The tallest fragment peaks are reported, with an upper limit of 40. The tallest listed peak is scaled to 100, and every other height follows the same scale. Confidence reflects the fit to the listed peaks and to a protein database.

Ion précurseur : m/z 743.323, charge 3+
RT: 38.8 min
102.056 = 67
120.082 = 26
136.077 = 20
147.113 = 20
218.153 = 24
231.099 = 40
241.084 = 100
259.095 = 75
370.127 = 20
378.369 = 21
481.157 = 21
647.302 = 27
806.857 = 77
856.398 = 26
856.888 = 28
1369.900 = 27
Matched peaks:
m/z 102.056: a1
m/z 120.082: imm(F)
m/z 147.113: y1
m/z 218.153: y2
m/z 231.099: a2
m/z 241.084: b2-H2O
m/z 259.095: b2
m/z 370.127: b3-H2O
m/z 647.302: y11^2+
m/z 806.857: y14^2+
m/z 856.398: y15^2+
Top hit: EEEEVGFDWSDRNTNMAAK, 0.90
Modifications: none
Elemental formula: C93H138N26O36S
Calculated mass: 2226.9488 Da
Backbone bonds with an ion: 6 of 18
Neutral mass: 2226.947 Da

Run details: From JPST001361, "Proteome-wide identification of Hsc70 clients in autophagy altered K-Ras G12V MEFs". Species: Mus musculus. Recorded for this sample: strain: mouse embryonic fibroblasts, K-Ras G12V; material: cells; extract: Hsc70 co-immunoprecipitation. The proteins had been digested by trypsin. Acquisition instrument: Q Exactive.